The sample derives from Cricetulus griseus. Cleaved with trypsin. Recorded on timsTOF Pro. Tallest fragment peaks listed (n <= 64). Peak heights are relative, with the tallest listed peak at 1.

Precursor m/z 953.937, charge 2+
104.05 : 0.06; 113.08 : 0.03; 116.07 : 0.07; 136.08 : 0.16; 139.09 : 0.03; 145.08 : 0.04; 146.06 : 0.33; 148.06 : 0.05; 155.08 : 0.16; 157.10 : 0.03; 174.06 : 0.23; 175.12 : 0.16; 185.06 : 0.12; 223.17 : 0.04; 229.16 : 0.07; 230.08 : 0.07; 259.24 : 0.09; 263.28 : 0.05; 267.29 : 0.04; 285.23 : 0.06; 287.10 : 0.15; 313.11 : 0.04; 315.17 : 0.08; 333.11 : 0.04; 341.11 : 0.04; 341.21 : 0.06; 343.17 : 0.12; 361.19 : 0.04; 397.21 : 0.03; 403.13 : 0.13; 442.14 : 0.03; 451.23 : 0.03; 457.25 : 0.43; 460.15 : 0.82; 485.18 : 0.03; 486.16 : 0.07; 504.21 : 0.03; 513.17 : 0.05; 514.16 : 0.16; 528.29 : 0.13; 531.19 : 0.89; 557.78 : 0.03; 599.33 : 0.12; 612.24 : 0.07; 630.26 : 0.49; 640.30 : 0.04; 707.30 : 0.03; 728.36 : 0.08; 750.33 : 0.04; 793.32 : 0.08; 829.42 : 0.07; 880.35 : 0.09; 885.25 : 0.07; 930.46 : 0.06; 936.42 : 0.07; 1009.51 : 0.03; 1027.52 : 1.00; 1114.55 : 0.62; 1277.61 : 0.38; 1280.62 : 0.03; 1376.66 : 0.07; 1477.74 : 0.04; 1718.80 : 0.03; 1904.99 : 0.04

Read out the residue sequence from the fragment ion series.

The neutral mass of the precursor (m/z 953.937, 2+) is 1905.859 Da.

y ladder (C-terminus first), start = water + proton (19.018):
y1 175.12: +156.10 = R
y ion 457.25: +282.13 = a gap (residues unknown)
y ion 528.29: +71.04 = A
y ion 599.33: +71.04 = A
y ion 728.36: +129.03 = E
y ion 829.42: +101.06 = T
y ion 930.46: +101.04 = T
y ion 1027.52: +97.06 = P
y ion 1114.55: +87.03 = S
y ion 1277.61: +163.06 = Y
y ion 1376.66: +99.05 = V
From the last y ion to the whole peptide (MH+): 530.21 = a gap (residues unknown)

b fragments, read from the N-terminus, starting with one proton (1.007):
b1 174.06: +173.05 = M with the terminal +42.01
b3 403.13: +229.07 = a gap (could be D + N, in either order)
b4 460.15: +57.02 = G
b5 531.19: +71.04 = A
b6 630.26: +99.07 = V
b7 793.32: +163.06 = Y
b8 880.35: +87.03 = S

The steps fix (ac)-M[229.07 Da]GAVYSPTTEAA[282.13 Da]R, where a mass stands for residues that they leave open.

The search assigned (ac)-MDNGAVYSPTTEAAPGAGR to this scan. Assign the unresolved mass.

229.07 Da is DN, whose residues add up to 229.070.
282.13 Da is PGAG, whose residues add up to 282.133.
Peptide mass: 1905.853 Da (calculated).

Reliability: 99%
Assignments: 104.05 = immonium M, 136.08 = immonium Y, 146.06 = a1, 155.08 = int PG, 174.06 = b1, 175.12 = y1, 230.08 = int DN, 343.17 = y4-NH3, 403.13 = b3, 442.14 = b4-H2O, 457.25 = y5, 460.15 = b4, 513.17 = b5-H2O, 514.16 = b5-NH3, 528.29 = y6, 531.19 = b5, 557.78 = y12(2+), 599.33 = y7, 612.24 = b6-H2O, 630.26 = b6, 728.36 = y8, 793.32 = b7, 829.42 = y9, 880.35 = b8, 930.46 = y10, 1009.51 = y11-H2O, 1027.52 = y11, 1114.55 = y12, 1277.61 = y13, 1376.66 = y14